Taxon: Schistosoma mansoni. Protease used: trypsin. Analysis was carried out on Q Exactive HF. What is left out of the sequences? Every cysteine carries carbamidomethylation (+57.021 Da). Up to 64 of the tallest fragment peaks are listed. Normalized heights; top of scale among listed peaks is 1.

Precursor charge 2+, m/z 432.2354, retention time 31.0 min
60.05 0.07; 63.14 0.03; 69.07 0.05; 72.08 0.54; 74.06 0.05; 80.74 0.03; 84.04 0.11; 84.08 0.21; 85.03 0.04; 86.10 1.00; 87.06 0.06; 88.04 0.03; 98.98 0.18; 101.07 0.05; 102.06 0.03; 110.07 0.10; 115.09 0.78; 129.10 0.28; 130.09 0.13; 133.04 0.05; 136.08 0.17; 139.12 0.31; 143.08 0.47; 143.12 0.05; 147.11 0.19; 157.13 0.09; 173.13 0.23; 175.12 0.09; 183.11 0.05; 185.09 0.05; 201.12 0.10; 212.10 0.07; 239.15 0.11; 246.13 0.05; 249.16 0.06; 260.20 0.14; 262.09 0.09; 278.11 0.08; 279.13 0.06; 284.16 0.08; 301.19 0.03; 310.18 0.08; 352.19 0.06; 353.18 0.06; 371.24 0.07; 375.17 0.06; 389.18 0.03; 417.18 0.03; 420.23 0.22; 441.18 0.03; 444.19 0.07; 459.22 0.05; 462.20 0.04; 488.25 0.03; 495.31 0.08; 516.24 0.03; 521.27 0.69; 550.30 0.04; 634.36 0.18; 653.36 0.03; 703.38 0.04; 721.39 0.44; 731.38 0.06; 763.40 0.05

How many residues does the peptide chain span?
Its length is 8 residues.

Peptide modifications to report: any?
The answer is no.

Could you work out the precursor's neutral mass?
862.456 Da, from (m/z − 1.00728) × 2.

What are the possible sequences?
AASLTCLK (firm)

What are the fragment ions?
60.05 S immonium; 74.06 T immonium; 84.08 K-NH3 immonium; 86.10 L/I immonium; 115.09 a2; 129.10 y1-H2O; 130.09 y1-NH3; 133.04 C(cam) immonium; 143.08 b2; 147.11 y1; 173.13 int(SL-CO); 183.11 int(SL-H2O); 201.12 int(SL); 212.10 b3-H2O; 260.20 y2; 262.09 int(TC); 352.19 y6-H2O++; 375.17 int(LTC); 420.23 y3; 462.20 int(SLTC); 521.27 y4; 634.36 y5; 703.38 y6-H2O; 721.39 y6

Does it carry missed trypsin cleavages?
None.

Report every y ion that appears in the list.
y1, y2, y3, y4, y5 and y6.